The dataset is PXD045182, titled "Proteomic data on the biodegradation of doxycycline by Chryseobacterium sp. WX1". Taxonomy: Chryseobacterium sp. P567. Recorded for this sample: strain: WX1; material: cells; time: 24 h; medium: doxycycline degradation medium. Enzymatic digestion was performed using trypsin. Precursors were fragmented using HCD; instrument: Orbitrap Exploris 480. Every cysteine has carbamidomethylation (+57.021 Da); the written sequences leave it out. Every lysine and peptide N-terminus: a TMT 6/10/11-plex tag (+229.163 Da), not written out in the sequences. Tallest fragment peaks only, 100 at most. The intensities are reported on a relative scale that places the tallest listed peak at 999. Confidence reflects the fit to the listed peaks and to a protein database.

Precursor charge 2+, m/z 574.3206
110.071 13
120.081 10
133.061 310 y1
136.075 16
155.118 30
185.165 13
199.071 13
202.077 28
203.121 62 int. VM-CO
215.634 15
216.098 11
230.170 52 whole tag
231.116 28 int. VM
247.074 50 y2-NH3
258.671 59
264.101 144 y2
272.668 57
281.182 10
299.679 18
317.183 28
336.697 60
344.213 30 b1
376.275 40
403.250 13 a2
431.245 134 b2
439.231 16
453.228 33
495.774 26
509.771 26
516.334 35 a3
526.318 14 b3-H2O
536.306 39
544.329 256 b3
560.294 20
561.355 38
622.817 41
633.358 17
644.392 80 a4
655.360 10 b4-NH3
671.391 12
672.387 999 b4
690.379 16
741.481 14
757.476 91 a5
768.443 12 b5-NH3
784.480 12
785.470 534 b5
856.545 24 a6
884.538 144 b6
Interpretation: NSLQIVMN - very high
Mods: only the fixed ones; Chemical formula: C46[13C]4H87N12[15N]O15S; Precursor error: -0.3 ppm; Bonds covered: 7 of 7; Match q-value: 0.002; Measured neutral mass: 1146.627 Da